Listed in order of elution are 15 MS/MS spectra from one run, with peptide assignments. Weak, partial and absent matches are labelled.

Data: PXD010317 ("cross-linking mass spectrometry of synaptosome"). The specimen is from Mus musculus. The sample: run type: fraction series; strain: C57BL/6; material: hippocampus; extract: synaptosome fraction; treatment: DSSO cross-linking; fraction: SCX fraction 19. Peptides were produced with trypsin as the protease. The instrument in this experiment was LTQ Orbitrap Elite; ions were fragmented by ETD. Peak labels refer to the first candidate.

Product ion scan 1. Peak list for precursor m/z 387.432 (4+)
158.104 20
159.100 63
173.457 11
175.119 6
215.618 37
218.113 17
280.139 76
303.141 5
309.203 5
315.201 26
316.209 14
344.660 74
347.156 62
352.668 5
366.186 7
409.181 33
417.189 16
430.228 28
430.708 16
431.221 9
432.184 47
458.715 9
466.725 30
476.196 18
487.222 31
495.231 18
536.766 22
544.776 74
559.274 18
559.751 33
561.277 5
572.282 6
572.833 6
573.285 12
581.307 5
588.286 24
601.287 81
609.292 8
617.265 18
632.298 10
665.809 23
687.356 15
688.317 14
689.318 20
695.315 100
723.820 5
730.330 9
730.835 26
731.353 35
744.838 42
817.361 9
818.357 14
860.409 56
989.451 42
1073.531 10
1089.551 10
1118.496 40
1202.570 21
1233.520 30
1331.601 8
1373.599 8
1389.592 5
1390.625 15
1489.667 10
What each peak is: 175.12 -> y1 +R, 159.10 -> z1 +R, 315.20 -> z2 +R, 158.10 -> z2++, 430.23 -> z3 +D, 215.62 -> z3++, 559.27 -> z4 +E, 280.14 -> z4++, 688.32 -> z5 +E, 344.66 -> z5++, 817.36 -> z6 +E, 409.18 -> z6++, 458.72 -> z7++ +V, 536.77 -> z8++ +R, 601.29 -> z9++ +E, 665.81 -> z10++ +E, 730.33 -> z11++ +E, 487.22 -> z11+++, 218.11 -> c2 +AE, 347.16 -> c3 +E, 476.20 -> c4 +E, 632.30 -> c5 +R, 366.19 -> c6++ +V, 860.41 -> c7 +E, 430.71 -> c7++, 989.45 -> c8 +E, 495.23 -> c8++, 1118.50 -> c9 +E, 559.75 -> c9++, 1233.52 -> c10 +D, 617.27 -> c10++, 695.32 -> c11++ +R, 316.21 -> z2+H, 689.32 -> z5+H, 818.36 -> z6+H, 1073.53 -> z8+H, 1202.57 -> z9+H
Sequence: AEEERVEEEDRR (prob. 0.99)

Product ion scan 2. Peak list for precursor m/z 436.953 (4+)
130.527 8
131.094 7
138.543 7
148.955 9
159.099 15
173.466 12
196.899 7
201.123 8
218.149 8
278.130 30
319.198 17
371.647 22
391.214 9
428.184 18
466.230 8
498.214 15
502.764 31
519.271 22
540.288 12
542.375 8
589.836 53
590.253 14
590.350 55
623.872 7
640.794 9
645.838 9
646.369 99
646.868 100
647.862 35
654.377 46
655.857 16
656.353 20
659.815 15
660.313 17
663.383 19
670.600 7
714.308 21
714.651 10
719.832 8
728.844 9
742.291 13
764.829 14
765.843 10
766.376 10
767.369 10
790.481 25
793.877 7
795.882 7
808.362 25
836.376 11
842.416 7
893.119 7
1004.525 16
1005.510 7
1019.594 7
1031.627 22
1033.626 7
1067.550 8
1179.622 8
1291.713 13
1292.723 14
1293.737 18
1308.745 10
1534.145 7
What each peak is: 131.09 -> z1 +K, 428.18 -> z3 +HC(+57.02), 742.29 -> z6 +GPC(+57.02), 371.65 -> z6++, 640.79 -> z11++, 714.31 -> z12++ +M(+15.99), 764.83 -> z13++ +T, 218.15 -> c2 +LS, 319.20 -> c3 +T, 466.23 -> c4 +M(+15.99), 1004.53 -> c9, 502.76 -> c9++, 659.82 -> c12++ +GPC(+57.02), 808.36 -> c14++ +HC(+57.02), 660.31 -> c12++ isotope
Sequence: LSTM(+15.99)TRPSPGPC(+57.02)HC(+57.02)K (prob. 0.90)
Protein: Kinesin-like protein KIF1A (Kif1a, P33173)

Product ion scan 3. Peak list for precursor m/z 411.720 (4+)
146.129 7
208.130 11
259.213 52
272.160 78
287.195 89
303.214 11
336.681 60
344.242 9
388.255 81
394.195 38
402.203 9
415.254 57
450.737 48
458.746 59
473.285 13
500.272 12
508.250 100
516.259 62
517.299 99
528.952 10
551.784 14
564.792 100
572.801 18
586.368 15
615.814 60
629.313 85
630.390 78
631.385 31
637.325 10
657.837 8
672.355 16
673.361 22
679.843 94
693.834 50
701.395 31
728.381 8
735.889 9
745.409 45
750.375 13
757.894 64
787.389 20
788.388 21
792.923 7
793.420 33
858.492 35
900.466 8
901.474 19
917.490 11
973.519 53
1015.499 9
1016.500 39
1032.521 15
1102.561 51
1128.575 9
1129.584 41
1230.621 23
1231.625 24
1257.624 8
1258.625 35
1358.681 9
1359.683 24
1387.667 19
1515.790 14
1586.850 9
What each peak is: 303.21 -> y2 +RK, 287.20 -> z2 +RK, 415.25 -> z3 +Q, 208.13 -> z3++, 272.16 -> z4++ +Q, 672.36 -> z5 +E, 336.68 -> z5++, 787.39 -> z6 +D, 394.20 -> z6++, 900.47 -> z7 +L, 450.74 -> z7++, 1015.50 -> z8 +D, 508.25 -> z8++, 1128.58 -> z9 +L, 564.79 -> z9++, 1257.62 -> z10 +E, 629.31 -> z10++, 693.83 -> z11++ +E, 750.38 -> z12++ +L, 146.13 -> c1 +K, 259.21 -> c2 +L, 388.26 -> c3 +E, 517.30 -> c4 +E, 745.41 -> c6 +LD, 858.49 -> c7 +L, 973.52 -> c8 +D, 1102.56 -> c9 +E, 551.78 -> c9++, 1230.62 -> c10 +Q, 615.81 -> c10++, 1358.68 -> c11 +Q, 679.84 -> c11++, 757.89 -> c12++ +R, 673.36 -> z5+H, 788.39 -> z6+H, 901.47 -> z7+H, 1016.50 -> z8+H, 1129.58 -> z9+H, 1258.63 -> z10+H, 1387.67 -> z11+H, 1231.63 -> c10 isotope
Sequence: KLEELDLDEQQRK (prob. 0.99)
Protein: Dual specificity mitogen-activated protein kinase kinase 2 (Map2k2, Q63932)

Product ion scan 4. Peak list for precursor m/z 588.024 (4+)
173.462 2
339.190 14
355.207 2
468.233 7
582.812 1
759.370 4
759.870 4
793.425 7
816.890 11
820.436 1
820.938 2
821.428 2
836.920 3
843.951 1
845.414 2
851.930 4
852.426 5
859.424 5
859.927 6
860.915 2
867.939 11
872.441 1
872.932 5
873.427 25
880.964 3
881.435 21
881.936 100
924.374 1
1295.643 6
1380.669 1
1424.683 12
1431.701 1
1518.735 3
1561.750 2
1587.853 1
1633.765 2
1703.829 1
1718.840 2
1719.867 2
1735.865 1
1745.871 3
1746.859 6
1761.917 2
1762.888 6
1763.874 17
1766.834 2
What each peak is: 924.37 -> z8, 582.81 -> c10++
Sequence: ASTRPQHQIQFDEDM(+15.99)DSSLK (prob. 0.60)

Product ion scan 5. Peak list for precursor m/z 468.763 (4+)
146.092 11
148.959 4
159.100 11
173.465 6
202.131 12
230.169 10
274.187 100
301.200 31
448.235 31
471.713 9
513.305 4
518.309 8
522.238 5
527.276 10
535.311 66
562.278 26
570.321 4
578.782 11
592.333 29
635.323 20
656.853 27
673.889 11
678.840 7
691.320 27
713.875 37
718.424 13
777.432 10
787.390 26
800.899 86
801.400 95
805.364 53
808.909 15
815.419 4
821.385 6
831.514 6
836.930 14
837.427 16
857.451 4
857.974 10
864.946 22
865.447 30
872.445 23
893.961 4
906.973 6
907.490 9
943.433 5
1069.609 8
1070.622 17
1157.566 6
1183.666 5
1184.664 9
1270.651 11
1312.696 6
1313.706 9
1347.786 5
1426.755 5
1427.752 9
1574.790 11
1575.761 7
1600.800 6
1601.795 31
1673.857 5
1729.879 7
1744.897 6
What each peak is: 159.10 -> z1 +R, 673.89 -> z13++, 527.28 -> c4, 857.97 -> c16++
Sequence: VLC(+57.02)HEGSPPAAVRPLLR (prob. 0.60)

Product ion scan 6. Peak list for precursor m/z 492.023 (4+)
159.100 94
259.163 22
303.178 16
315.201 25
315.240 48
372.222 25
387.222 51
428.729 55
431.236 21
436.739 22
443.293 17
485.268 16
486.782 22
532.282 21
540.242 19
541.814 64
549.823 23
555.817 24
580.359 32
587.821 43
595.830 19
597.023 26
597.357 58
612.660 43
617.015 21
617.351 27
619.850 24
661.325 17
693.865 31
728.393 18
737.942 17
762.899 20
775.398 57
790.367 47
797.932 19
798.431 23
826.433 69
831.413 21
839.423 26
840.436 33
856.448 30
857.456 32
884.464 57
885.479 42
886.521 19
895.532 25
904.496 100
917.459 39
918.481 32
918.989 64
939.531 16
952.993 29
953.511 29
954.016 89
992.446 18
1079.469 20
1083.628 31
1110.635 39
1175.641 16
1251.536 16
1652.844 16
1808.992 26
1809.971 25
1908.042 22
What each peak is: 303.18 -> y2 +QR, 159.10 -> z1 +R, 856.45 -> z7, 428.73 -> z7++, 485.27 -> z8++ +I, 797.93 -> z14++, 532.28 -> z14+++, 826.43 -> z15++ +G, 315.20 -> c3 +SPL, 372.22 -> c4 +G, 1110.64 -> c11, 555.82 -> c11++, 904.50 -> c17++, 798.43 -> c8-H, 857.46 -> z7 isotope
Sequence: SPLGSSRPTPILDLDIQR (prob. 0.90)
Protein: Transcription factor AP-2-delta (Tfap2d, Q91ZK0)

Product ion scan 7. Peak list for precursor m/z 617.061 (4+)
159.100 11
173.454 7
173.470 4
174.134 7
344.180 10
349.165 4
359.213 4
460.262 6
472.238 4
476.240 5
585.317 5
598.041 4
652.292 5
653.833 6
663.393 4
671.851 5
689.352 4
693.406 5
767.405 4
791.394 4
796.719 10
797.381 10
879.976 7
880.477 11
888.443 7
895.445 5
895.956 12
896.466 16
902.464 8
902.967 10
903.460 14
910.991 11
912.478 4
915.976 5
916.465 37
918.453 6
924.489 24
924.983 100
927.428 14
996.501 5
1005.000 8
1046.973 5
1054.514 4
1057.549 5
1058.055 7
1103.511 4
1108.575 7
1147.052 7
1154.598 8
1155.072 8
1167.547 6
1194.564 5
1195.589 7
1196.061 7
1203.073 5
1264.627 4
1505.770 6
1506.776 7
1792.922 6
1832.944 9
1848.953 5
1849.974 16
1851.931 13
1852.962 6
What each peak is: 159.10 -> z1 +R, 359.21 -> z3 +LS, 460.26 -> z4 +T, 1147.05 -> z21++, 174.13 -> c1 +R, 476.24 -> c4 +NMG, 1054.51 -> c19++
Sequence: RNMGM(+15.99)IVINEGSLDGTRETLSR (prob. 0.80) or RNM(+15.99)GMIVINEGSLDGTRETLSR (prob. 0.10)
Protein: Phospholipid-transporting ATPase IA (Atp8a1, P70704)

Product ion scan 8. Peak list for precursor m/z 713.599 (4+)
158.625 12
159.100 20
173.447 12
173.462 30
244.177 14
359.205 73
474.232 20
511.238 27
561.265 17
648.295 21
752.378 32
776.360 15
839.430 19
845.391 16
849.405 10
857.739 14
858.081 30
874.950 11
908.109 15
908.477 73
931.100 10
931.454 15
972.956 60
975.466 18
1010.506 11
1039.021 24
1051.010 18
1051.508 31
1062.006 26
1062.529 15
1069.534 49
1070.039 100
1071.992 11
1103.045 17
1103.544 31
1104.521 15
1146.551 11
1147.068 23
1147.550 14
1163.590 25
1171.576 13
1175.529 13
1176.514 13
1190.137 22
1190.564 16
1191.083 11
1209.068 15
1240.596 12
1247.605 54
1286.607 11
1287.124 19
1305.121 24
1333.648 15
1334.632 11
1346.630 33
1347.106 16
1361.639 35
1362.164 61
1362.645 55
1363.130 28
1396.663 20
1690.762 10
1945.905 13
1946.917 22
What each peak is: 244.18 -> z2 +IK, 359.21 -> z3 +D, 474.23 -> z4 +D, 561.27 -> z5 +S, 648.30 -> z6 +S, 776.36 -> z7 +Q, 975.47 -> z10 +AAG, 1175.53 -> z12 +AE, 845.39 -> z16++, 972.96 -> z19++ +TPG, 1051.01 -> z20++ +R, 1171.58 -> z23++ +AIG, 511.24 -> c5, 752.38 -> c8 +AIG, 908.48 -> c9 +R, 1163.59 -> c12 +TPG, 839.43 -> c16++, 874.95 -> c17++ +A, 1010.51 -> c20++ +EAA, 1039.02 -> c21++ +G, 1103.05 -> c22++ +Q, 1146.55 -> c23++ +S, 1247.61 -> c25++ +SD, 1305.12 -> c26++ +D, 1361.64 -> c27++ +I, 908.11 -> c27+++, 1945.91 -> z19+H, 1051.51 -> z20++ isotope, 1103.54 -> c22++ isotope, 1946.92 -> z19+H isotope
Sequence: NGGQHAIGRTPGSWLQAEAAGQSSDDIK (prob. 0.99)
Protein: Isoform 2 of WAS/WASL-interacting protein family member 3 (Wipf3, P0C7L0-2)

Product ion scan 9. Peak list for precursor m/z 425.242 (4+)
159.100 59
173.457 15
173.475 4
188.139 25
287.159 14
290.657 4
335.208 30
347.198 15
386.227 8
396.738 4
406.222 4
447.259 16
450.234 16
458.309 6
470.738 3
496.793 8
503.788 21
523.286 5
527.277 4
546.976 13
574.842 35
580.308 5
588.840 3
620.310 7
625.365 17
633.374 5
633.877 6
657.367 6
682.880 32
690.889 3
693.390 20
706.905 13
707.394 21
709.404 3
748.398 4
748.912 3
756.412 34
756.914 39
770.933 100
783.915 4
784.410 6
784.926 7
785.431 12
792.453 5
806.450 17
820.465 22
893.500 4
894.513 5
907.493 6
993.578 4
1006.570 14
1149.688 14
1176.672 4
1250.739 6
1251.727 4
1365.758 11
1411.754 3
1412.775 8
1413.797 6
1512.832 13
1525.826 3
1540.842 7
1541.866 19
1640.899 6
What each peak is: 159.10 -> z1 +R, 287.16 -> z2 +Q, 386.23 -> z3 +V, 523.29 -> z4 +H, 580.31 -> z5 +G, 290.66 -> z5++, 693.39 -> z6 +L, 347.20 -> z6++, 792.45 -> z7 +V, 396.74 -> z7++, 893.50 -> z8 +T, 447.26 -> z8++, 496.79 -> z9++ +V, 574.84 -> z10++ +R, 625.37 -> z11++ +T, 682.88 -> z12++ +D, 756.41 -> z13++ +F, 784.93 -> z14++ +G, 188.14 -> c2 +LG, 335.21 -> c3 +F, 450.23 -> c4 +D, 806.45 -> c7 +TRV, 907.49 -> c8 +T, 1006.57 -> c9 +V, 503.79 -> c9++, 1176.67 -> c11 +LG, 588.84 -> c11++, 657.37 -> c12++ +H, 706.91 -> c13++ +V, 1540.84 -> c14 +Q, 770.93 -> c14++, 894.51 -> z8+H, 993.58 -> z9+H, 1149.69 -> z10+H, 1250.74 -> z11+H, 1365.76 -> z12+H, 1512.83 -> z13+H, 756.91 -> z13++ isotope, 785.43 -> z14++ isotope
Sequence: LGFDTRVTVLGHVQR (prob. 0.99)
Protein: ATP-dependent 6-phosphofructokinase, liver type (Pfkl, P12382)

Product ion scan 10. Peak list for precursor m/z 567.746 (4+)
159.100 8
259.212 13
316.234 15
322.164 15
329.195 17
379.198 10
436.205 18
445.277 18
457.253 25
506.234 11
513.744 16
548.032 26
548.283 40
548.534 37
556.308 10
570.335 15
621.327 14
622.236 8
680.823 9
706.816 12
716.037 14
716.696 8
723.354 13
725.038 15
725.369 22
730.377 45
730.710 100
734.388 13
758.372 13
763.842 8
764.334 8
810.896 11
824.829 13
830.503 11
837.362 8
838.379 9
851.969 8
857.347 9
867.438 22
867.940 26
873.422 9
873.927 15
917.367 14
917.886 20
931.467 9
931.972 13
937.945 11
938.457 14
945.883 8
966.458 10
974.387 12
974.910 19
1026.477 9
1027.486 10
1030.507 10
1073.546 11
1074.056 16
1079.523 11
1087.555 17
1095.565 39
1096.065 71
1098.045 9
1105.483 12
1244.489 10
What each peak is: 159.10 -> z1 +R, 322.16 -> z2 +Y, 436.21 -> z3 +N, 857.35 -> z6 +NFC(+57.02), 824.83 -> z13++, 945.88 -> z15++ +LE, 379.20 -> c3 +FDV, 621.33 -> c5 +LE, 1026.48 -> c8 +HHM, 513.74 -> c8++, 706.82 -> c12++, 763.84 -> c13++ +N, 837.36 -> c14++ +F, 1027.49 -> c8 isotope
Sequence: FDVLEHHMDPSSNFC(+57.02)NYR (prob. 0.90)
Protein: RasGEF domain family, member 1A (Rasgef1a, A0A0N4SVR5)

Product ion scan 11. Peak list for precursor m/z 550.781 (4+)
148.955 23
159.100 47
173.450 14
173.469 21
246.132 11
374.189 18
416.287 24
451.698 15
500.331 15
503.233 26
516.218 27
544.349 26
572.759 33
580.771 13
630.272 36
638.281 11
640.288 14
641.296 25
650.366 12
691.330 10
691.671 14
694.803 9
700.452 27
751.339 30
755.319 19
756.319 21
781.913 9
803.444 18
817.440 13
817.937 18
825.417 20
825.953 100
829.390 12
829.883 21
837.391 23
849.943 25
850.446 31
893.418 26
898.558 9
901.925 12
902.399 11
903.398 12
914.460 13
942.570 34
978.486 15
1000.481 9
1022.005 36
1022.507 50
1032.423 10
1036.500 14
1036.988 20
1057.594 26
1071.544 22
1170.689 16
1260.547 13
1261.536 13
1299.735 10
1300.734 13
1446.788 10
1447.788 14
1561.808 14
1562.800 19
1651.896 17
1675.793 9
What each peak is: 159.10 -> z1 +R, 246.13 -> z2 +S, 374.19 -> z3 +Q, 503.23 -> z4 +E, 640.29 -> z5 +H, 755.32 -> z6 +D, 902.40 -> z7 +F, 451.70 -> z7++, 516.22 -> z8++ +E, 572.76 -> z9++ +L, 630.27 -> z10++ +D, 694.80 -> z11++ +E, 751.34 -> z12++ +L, 829.39 -> z13++ +R, 893.42 -> z14++ +Q, 1000.48 -> z16++ +LT, 416.29 -> c4, 544.35 -> c5 +Q, 700.45 -> c6 +R, 942.57 -> c8 +LE, 1057.59 -> c9 +D, 1170.69 -> c10 +L, 1299.74 -> c11 +E, 650.37 -> c11++, 1446.79 -> c12 +F, 1561.81 -> c13 +D, 849.94 -> c14++ +H, 914.46 -> c15++ +E, 978.49 -> c16++ +Q, 1022.01 -> c17++ +S, 641.30 -> z5+H, 903.40 -> z7+H, 1260.55 -> z10+H, 850.45 -> c14++ isotope, 1022.51 -> c17++ isotope, 1300.73 -> c11 isotope, 1447.79 -> c12 isotope, 1562.80 -> c13 isotope
Sequence: LALTQRLEDLEFDHEQSR (prob. 0.99)
Protein: Protein bicaudal D homolog 1 (Bicd1, Q8BR07)

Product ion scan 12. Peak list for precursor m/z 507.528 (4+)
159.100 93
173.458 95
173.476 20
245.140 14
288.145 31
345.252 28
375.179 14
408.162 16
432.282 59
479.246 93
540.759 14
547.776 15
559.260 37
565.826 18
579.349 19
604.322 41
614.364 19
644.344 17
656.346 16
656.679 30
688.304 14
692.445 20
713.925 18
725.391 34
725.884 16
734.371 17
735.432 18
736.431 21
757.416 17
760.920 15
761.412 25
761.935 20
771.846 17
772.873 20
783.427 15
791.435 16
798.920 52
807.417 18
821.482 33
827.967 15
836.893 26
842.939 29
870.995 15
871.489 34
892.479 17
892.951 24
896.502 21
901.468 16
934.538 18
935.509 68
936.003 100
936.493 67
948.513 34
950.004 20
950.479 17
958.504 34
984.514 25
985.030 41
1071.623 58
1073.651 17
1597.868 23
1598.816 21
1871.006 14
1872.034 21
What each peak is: 159.10 -> z1 +R, 288.15 -> z2 +E, 375.18 -> z3 +S, 559.26 -> z5 +SP, 688.30 -> z6 +E, 479.25 -> z8++ +RL, 547.78 -> z9++ +H, 604.32 -> z10++ +L, 725.39 -> z12++ +LE, 798.92 -> z13++ +F, 892.95 -> z15++ +TS, 345.25 -> c3 +LIT, 432.28 -> c4 +S, 579.35 -> c5 +F, 692.45 -> c6 +L, 821.48 -> c7 +E, 1071.62 -> c9 +LH, 614.36 -> c10++ +R, 735.43 -> c12++ +LE, 871.00 -> c15++ +SPS, 935.51 -> c16++ +E, 958.50 -> z8+H, 936.00 -> c16++ isotope
Sequence: LITSFLELHRLESPSER (prob. 0.99)
Protein: Cytochrome b-245 chaperone 1 (Cybc1, Q3TYS2)

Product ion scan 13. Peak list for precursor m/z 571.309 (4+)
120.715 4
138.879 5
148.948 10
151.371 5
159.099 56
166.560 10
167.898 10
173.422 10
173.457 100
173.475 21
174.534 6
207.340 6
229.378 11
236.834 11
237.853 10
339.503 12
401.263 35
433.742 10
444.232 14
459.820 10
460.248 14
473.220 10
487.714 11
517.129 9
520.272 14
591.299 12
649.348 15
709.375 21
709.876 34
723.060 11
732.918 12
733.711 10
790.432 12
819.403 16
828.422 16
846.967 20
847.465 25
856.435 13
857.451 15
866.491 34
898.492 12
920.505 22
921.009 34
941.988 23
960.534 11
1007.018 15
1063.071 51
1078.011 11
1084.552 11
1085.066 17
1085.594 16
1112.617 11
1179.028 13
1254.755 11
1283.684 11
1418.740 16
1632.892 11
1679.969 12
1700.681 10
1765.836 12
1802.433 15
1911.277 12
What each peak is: 460.25 -> y4, 159.10 -> z1 +R, 444.23 -> z4 +GDL, 591.30 -> z5 +F, 819.40 -> z7 +DI, 709.38 -> z13++, 828.42 -> z15++ +TH, 941.99 -> z18++ +AVG, 723.06 -> z21+++ +RAG, 401.26 -> c4, 866.49 -> c9, 732.92 -> c15++, 790.43 -> c16++ +D, 846.97 -> c17++ +I, 920.51 -> c18++ +F, 1063.07 -> c21++ +GDL, 1418.74 -> z13+H, 709.88 -> z13++ isotope, 847.47 -> c17++ isotope, 921.01 -> c18++ isotope
Sequence: VRAGAVGTHLPTSSLDIFGDLR (prob. 0.90)
Protein: Signal peptidase complex catalytic subunit SEC11C (Sec11c, Q9D8V7)

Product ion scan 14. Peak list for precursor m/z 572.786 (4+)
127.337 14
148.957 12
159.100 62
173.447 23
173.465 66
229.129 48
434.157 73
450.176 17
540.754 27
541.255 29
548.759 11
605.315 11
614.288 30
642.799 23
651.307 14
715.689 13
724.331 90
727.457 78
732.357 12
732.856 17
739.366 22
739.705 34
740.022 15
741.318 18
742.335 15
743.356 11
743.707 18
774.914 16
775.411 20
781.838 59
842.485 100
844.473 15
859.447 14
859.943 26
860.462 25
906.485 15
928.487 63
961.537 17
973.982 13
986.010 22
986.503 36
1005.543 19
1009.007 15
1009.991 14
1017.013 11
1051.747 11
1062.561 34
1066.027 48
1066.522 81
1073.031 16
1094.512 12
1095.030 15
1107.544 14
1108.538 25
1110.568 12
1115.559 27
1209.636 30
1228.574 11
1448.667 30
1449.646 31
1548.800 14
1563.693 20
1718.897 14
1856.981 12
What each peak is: 450.18 -> y3 +DC(+57.02)R, 159.10 -> z1 +R, 434.16 -> z3 +DC(+57.02), 741.32 -> z6 +LGH, 540.75 -> z9++ +LPE, 614.29 -> z10++ +F, 642.80 -> z11++ +G, 724.33 -> z12++ +Y, 781.84 -> z13++ +D, 727.46 -> c7, 842.49 -> c8 +D, 1005.54 -> c9 +Y, 1062.56 -> c10 +G, 1209.64 -> c11 +F, 605.32 -> c11++, 1548.80 -> c14 +LPE, 774.91 -> c14++, 1718.90 -> c16 +LG, 928.49 -> c17++ +H, 986.01 -> c18++ +D, 1066.03 -> c19++ +C(+57.02), 1228.57 -> z10+H, 1448.67 -> z12+H, 1563.69 -> z13+H, 541.26 -> z9++ isotope, 775.41 -> c14++ isotope, 986.50 -> c18++ isotope, 1066.52 -> c19++ isotope
Sequence: GAQALLRDYGFLPELGHDC(+57.02)R (prob. 0.99)
Protein: Glutamate receptor ionotropic, NMDA 2D (Grin2d, Q03391)

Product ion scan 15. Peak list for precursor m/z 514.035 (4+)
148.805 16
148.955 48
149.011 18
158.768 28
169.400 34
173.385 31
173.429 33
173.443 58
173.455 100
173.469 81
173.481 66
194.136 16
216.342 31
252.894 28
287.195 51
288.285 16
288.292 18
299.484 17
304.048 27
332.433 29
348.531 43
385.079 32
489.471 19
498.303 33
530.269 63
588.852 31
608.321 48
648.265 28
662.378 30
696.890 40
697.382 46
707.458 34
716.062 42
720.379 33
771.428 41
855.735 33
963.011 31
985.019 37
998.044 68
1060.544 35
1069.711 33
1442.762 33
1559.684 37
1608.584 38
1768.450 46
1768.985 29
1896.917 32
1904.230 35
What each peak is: 287.20 -> z2 +RK, 662.38 -> z5 +DFL, 530.27 -> z8++ +YFS, 608.32 -> z9++ +R, 498.30 -> c9++, 696.89 -> c12++ +YFS, 1060.54 -> z8+H
Sequence: LLQDPVGVRYFSDFLRK (prob. 0.90)
Protein: Regulator of G-protein signaling 12 (Rgs12, Q8CGE9)